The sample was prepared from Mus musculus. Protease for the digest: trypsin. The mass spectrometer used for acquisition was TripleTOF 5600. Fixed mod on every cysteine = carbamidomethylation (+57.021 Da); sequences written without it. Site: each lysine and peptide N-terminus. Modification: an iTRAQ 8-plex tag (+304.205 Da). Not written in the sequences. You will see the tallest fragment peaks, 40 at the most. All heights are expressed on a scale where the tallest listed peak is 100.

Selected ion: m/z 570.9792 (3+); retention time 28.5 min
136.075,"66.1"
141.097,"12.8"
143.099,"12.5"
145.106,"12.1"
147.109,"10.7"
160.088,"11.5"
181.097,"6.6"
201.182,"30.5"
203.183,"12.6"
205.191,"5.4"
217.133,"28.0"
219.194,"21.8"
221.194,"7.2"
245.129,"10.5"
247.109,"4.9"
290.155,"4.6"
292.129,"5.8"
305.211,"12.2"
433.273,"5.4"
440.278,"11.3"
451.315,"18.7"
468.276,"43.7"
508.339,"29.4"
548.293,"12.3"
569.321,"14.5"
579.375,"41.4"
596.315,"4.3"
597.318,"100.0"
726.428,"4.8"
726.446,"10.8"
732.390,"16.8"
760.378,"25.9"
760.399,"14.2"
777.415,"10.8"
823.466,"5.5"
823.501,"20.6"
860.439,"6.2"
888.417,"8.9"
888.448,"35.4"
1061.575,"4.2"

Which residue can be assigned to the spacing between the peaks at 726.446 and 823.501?
Gap of 97.055 observed, consistent with residue mass 97.053 for proline (P).

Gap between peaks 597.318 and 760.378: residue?
The two peaks differ by 163.060; this matches tyrosine (Y), residue mass 163.063.

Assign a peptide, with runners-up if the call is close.
YEYQPFAGK 0.99

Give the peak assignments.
[(597.318, "b2"), (136.075, "immonium Y"), (468.276, "b1"), (579.375, "y3"), (888.448, "b4"), (508.339, "y2"), (217.133, "internal-PF-CO"), (760.378, "b3"), (823.501, "y5"), (451.315, "y1"), (732.390, "a3"), (569.321, "a2"), (305.211, "tag ion"), (440.278, "a1"), (726.446, "y4"), (245.129, "internal-PF"), (860.439, "a4"), (292.129, "internal-YQ")]

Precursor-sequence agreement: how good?
The error is -4.7 ppm relative to the theoretical m/z of 570.9819.

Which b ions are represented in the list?
b1, b2, b3 and b4.

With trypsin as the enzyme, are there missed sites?
No site was missed.